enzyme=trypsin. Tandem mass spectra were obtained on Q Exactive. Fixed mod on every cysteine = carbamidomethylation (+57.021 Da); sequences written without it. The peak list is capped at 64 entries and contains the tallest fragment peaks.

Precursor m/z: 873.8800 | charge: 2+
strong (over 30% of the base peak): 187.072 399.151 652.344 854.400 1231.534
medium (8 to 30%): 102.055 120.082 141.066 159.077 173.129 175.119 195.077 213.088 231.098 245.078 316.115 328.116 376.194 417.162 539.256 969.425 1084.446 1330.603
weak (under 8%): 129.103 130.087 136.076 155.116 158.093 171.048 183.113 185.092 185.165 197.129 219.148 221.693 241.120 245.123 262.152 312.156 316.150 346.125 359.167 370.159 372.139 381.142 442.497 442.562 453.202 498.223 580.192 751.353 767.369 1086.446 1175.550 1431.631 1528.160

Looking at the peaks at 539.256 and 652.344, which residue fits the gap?
They sit 113.088 apart, and that matches leucine or isoleucine (L/I) (residue mass 113.084).

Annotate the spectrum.
102.055: immonium E
120.082: immonium F
136.076: immonium Y
158.093: y1-17
159.077: a2
175.119: y1
187.072: b2
213.088: int(ET-18)
231.098: int(ET)
245.078: int(DE)
245.123: y2-17
262.152: y2
316.115: b3
316.150: int(SDL)
328.116: int(DET-18)
346.125: int(DET)
359.167: y3-17
376.194: y3
399.151: b4-18
417.162: b4
498.223: b5-18
539.256: y4
652.344: y5
767.369: y6
854.400: y7
969.425: y8
1084.446: y9
1231.534: y10
1330.603: y11
1431.631: y12

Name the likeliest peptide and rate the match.
ADETVFDDSDLYNSR
How sure: very high